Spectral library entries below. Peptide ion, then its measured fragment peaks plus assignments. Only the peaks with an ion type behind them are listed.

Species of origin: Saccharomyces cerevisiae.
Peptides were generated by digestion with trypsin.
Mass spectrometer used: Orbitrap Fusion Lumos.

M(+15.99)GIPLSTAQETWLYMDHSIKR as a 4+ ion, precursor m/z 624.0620
159.091	20	W immonium
173.128	7	internal-LS-CO
175.119	19	y1
183.149	22	internal-IP-CO
200.103	7	internal-AQ
201.123	6	internal-LS
205.064	19	b2
211.144	11	internal-IP
254.150	17	b3-CH4SO
258.108	8	internal-QE
260.139	12	internal-TW-CO
272.175	7	internal-WL-CO
280.165	7	internal-PLS-H2O
288.134	14	internal-TW
290.153	19	a3
298.176	8	internal-PLS
300.170	5	internal-WL
303.214	6	y2
318.148	100	b3
320.698	9	y5(2+)
415.201	21	b4
416.298	5	y3
443.732	8	y7(2+)
503.330	17	y4
525.263	46	y8(2+)
528.285	18	b5
581.805	43	y9(2+)
597.306	11	b6-H2O
598.318	6	internal-PLSTAQ
615.317	8	b6
640.389	50	y5
674.845	36	y10(2+)
698.354	17	b7-H2O
716.364	15	b7
725.369	56	y11(2+)
726.033	8	y18(3+)
755.415	26	y6
780.885	14	y12-H2O(2+)
781.385	20	y12-H2O(2+) 13C
787.402	6	b8
789.890	44	y12(2+)
844.913	17	y13-H2O(2+)
845.408	36	y13-NH3(2+)
853.919	33	y13(2+)
886.456	43	y7
889.438	20	y14(2+)
931.454	5	y15-NH3(2+)
939.960	6	y15(2+)
940.462	9	y15(2+) 13C
974.971	9	y16-NH3(2+)
983.477	24	y16(2+)
1031.513	5	y8-H2O
1040.020	6	y17(2+)
1049.519	66	y8
1162.602	34	y9
1348.682	11	y10
1449.728	8	y11
Assignment confidence: 0.99

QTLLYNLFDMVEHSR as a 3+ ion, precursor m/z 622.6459
175.119	5	y1
187.144	2	internal-TL-CO
199.180	7	internal-LL-CO
200.109	2	y3(2+)
200.139	12	internal-NL-CO
202.118	4	a2
212.103	9	b2-H2O
213.087	4	b2-NH3
215.139	3	internal-TL
227.175	4	internal-LL
228.134	6	internal-NL
230.113	11	b2
249.160	7	internal-LY-CO
255.625	2	y4-H2O(2+)
262.151	11	y2
263.103	5	internal-FD
277.155	3	internal-LY
278.113	26	internal-YN
314.164	5	y5(2+)
325.187	9	b3-H2O
326.171	7	b3-NH3
328.223	2	internal-TLL
343.198	5	b3
375.203	4	internal-NLF
376.187	4	internal-LFD
379.684	10	y6(2+)
382.183	2	y3-NH3
391.198	19	internal-LYN
399.210	24	y3
437.198	5	y7(2+)
438.271	14	b4-H2O
439.255	12	b4-NH3
456.282	4	b4
490.229	3	internal-NLFD
504.282	5	internal-LLYN
510.242	3	y4-H2O
510.732	17	y8(2+)
528.252	45	y4
567.274	14	y9(2+)
601.335	11	b5-H2O
615.783	3	y10-NH3(2+)
616.642	19	p-H2O(3+)
619.345	2	b5
624.295	25	y10(2+)
627.321	38	y5
696.822	2	y11-H2O(2+)
697.315	6	y11-NH3(2+)
705.827	44	y11(2+)
715.377	39	b6-H2O
733.388	5	b6
741.336	2	y6-NH3
753.857	3	y12-NH3(2+)
758.361	47	y6
762.369	13	y12(2+)
818.911	7	y13(2+)
828.461	17	b7-H2O
846.472	2	b7
855.378	3	y7-H2O
856.363	4	y7-NH3
873.388	100	y7
975.529	2	b8-H2O
1002.446	5	y8-H2O
1003.436	2	y8-NH3
1020.456	87	y8
1090.556	17	b9-H2O
1133.540	23	y9
1221.596	6	b10-H2O
1247.583	17	y10
1410.646	8	y11
Assignment confidence: 0.99

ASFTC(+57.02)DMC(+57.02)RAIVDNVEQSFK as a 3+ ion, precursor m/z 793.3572
159.076	11	b2
288.134	30	b3-H2O
294.181	24	y2
329.146	14	internal-VDN
336.156	7	internal-SFT
377.113	7	internal-TC(+57.02)D
381.213	27	y3
407.192	12	b4
509.272	23	y4
600.733	8	b10(2+)
638.315	40	y5
703.374	10	y12(2+)
737.382	11	y6
783.391	11	y13(2+)
848.912	32	y14(2+)
851.426	29	y7
906.424	39	y15(2+)
966.453	40	y8
977.928	13	y16-NH3(2+)
986.440	80	y16(2+)
1027.958	7	y17-H2O(2+)
1036.964	100	y17(2+)
1065.521	57	y9
1101.990	9	y18-NH3(2+)
1110.498	18	y18(2+)
1110.999	29	y18(2+) 13C
1129.420	7	b9
1178.610	8	y10
1200.460	16	b10
1313.543	11	b11
Assignment confidence: 0.99

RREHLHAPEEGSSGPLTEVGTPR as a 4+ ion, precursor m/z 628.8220
183.149	4	internal-PL-CO
203.102	3	internal-TE-CO
211.144	2	internal-PL
213.087	2	internal-TE-H2O
231.097	5	internal-TE
255.145	3	y2-NH3
272.171	12	y2
294.181	2	internal-PLT-H2O
312.192	2	internal-PLT
330.166	2	internal-TEV
373.219	9	y3
380.204	2	y7(2+)
412.230	7	y4-H2O
430.241	56	y4
450.749	6	b7(2+)
476.267	7	y9-H2O(2+)
485.272	5	y9(2+)
511.298	2	y5-H2O
515.250	6	b14(3+)
529.309	48	y5
547.602	5	b15(3+)
585.296	8	b16(3+)
618.978	17	b17(3+)
624.318	13	p-H2O(4+)
624.569	27	p-NH3(4+)
640.341	2	y6-H2O
658.351	28	y6
661.991	8	b18(3+)
691.339	7	b12-H2O(2+)
700.346	4	b12(2+)
734.855	13	b13-H2O(2+)
743.861	4	b13(2+)
758.374	9	y15(2+)
759.399	35	y7
763.366	10	b14-H2O(2+)
772.371	100	b14(2+)
854.471	2	y8-H2O
868.932	2	b16-NH3(2+)
872.483	6	y8
877.439	36	b16(2+)
918.958	20	b17-H2O(2+)
927.963	6	b17(2+)
928.465	8	b17(2+) 13C
951.524	2	y9-H2O
952.527	3	y9-H2O 13C
969.535	11	y9
983.476	3	b18-H2O(2+)
992.484	28	b18(2+)
992.985	39	b18(2+) 13C
1026.557	2	y10
Assignment confidence: 0.99

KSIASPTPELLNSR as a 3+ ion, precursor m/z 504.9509
173.128	2	internal-SI-CO
175.119	5	y1
199.108	13	b2-NH3
201.123	2	internal-SI
227.103	21	internal-PE
228.134	2	internal-LN
262.151	9	y2
272.160	2	internal-SIA
283.669	2	b6-H2O(2+)
292.674	2	b6(2+)
301.685	2	y5(2+)
334.192	2	b7-H2O(2+)
340.187	6	internal-PEL
343.198	3	b7(2+)
359.167	4	y3-NH3
359.193	2	internal-SIAS
376.194	26	y3
382.245	2	b4-H2O
382.719	2	b8-H2O(2+)
400.256	7	b4
405.727	6	y7-H2O(2+)
414.732	66	y7(2+)
447.240	2	b9-H2O(2+)
453.271	2	internal-PELL
456.249	3	b9(2+)
459.293	2	a5
469.277	20	b5-H2O
472.251	2	y4-NH3
487.288	38	b5
489.278	50	y4
498.948	6	p-H2O(3+)
584.341	3	b6
585.336	3	y5-NH3
602.362	66	y5
657.393	4	a7
667.377	22	b7-H2O
685.388	43	b7
713.394	6	y6-H2O
731.404	40	y6
810.446	3	y7-H2O
811.432	2	y7-NH3
828.457	100	y7
893.472	5	b9-H2O
911.483	20	b9
929.504	2	y8
1008.546	3	y9-H2O
1024.566	6	b10
Assignment confidence: 0.99

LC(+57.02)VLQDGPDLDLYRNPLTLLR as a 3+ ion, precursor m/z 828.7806
175.119	24	y1
246.127	8	a2
270.108	4	internal-DGP
274.122	43	b2
373.190	33	b3
441.196	4	internal-PDLD
629.885	21	y10(2+)
630.386	24	y10(2+) 13C
712.472	8	y6
743.940	21	y12(2+)
744.443	33	y12(2+) 13C
826.514	10	y7
849.980	10	y14(2+)
878.491	68	y15(2+)
878.993	100	y15(2+) 13C
936.004	32	y16(2+)
991.524	19	y17-NH3(2+)
1000.034	27	y17(2+)
1056.574	29	y18(2+)
1057.077	70	y18(2+) 13C
1106.109	14	y19(2+)
Assignment confidence: 0.99